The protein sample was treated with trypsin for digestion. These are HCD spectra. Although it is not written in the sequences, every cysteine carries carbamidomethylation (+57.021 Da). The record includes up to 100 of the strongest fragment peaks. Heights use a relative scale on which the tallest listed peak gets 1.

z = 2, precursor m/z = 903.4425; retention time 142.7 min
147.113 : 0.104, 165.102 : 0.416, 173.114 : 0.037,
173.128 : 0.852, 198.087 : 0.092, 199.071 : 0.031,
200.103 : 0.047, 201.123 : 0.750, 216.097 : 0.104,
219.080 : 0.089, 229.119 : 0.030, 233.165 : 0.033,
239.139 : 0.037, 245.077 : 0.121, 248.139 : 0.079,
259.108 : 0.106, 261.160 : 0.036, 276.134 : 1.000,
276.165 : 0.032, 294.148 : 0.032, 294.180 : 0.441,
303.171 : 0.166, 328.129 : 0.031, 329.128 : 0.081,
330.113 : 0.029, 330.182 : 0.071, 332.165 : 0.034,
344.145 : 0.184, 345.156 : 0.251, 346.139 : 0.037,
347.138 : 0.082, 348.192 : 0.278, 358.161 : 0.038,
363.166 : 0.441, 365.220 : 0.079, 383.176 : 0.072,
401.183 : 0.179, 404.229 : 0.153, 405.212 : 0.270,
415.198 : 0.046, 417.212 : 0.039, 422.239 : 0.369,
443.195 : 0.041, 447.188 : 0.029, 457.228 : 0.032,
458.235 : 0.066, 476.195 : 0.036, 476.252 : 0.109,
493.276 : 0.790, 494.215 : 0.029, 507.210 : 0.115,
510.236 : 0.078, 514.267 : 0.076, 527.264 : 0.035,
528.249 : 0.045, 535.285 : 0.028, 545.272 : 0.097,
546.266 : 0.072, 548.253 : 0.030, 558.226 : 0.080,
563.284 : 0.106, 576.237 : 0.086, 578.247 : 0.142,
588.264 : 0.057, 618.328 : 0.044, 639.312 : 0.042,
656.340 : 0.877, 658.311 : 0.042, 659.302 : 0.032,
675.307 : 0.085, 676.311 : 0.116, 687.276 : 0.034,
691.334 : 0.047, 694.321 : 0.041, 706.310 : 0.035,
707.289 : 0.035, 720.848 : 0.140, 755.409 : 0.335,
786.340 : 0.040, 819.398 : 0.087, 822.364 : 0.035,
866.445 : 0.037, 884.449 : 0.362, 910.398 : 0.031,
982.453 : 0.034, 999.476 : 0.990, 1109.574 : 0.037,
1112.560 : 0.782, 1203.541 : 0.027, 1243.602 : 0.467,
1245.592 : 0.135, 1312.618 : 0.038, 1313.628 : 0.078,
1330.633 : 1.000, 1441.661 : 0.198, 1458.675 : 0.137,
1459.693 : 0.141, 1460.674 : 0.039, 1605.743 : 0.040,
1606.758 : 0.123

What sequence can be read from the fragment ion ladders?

The precursor ion at m/z 903.4425 carries charge 2+, so its neutral mass is 1804.870 Da.

The y ladder begins at 19.018 (water plus a proton) and is read from the C-terminus:
y1 147.113: +128.095 = K
y2 294.180: +147.067 = F
y3 422.239: +128.059 = Q
y4 493.276: +71.037 = A
y5 656.340: +163.064 = Y
y6 755.409: +99.069 = V
y7 884.449: +129.040 = E
y8 999.476: +115.027 = D
y9 1112.560: +113.084 = L/I
y10 1243.602: +131.042 = M
y11 1330.633: +87.031 = S
Gap from the last y ion to MH+: 475.24 = a gap, not read here

Start at 1.007 (a proton) and follow the b series from the N-terminus:
b2 201.123: +200.116 = a gap that could be L/I + S, or T + V
b3 348.192: +147.069 = F
b4 476.252: +128.060 = Q
b5 563.284: +87.032 = S
b6 694.321: +131.037 = M

So far the sequence reads [gap 200.116]FQSMLDEVYAQFK, with masses in place of the unread parts. I and L are not distinguished.

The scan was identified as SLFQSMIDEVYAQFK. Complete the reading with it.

The gap of 200.116 is SL, calculated 200.116.
The whole peptide comes to 1804.871 Da, against 1804.870 measured.

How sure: confident, 99%
Assigned peaks: 147.113 = y1, 173.128 = a2, 198.087 = QS-H2O internal, 200.103 = AQ internal, 201.123 = b2, 216.097 = QS internal, 219.080 = SM internal, 229.119 = ID internal, 233.165 = LF-CO internal, 245.077 = DE internal, 248.139 = FQ-CO internal, 261.160 = LF internal, 276.134 = FQ internal, 294.180 = y2, 329.128 = QSM-H2O internal, 330.182 = b3-H2O, 332.165 = SMI internal, 344.145 = DEV internal, 345.156 = FQS-H2O internal, 347.138 = QSM internal, 348.192 = b3, 358.161 = IDE internal, 363.166 = FQS internal, 404.229 = y3-H2O, 405.212 = y3-NH3, 422.239 = y3, 447.188 = SMID internal, 457.228 = IDEV internal, 458.235 = b4-H2O, 476.252 = b4, 493.276 = y4, 507.210 = DEVY internal, 510.236 = YAQF internal, 535.285 = a5, 545.272 = b5-H2O, 563.284 = b5, 639.312 = y5-NH3, 656.340 = y5, 676.311 = b6-H2O, 694.321 = b6, 720.848 = y12-H2O++, 755.409 = y6, 866.445 = y7-H2O, 884.449 = y7, 982.453 = y8-NH3, 999.476 = y8, 1112.560 = y9, 1243.602 = y10, 1312.618 = y11-H2O, 1330.633 = y11, 1441.661 = y12-NH3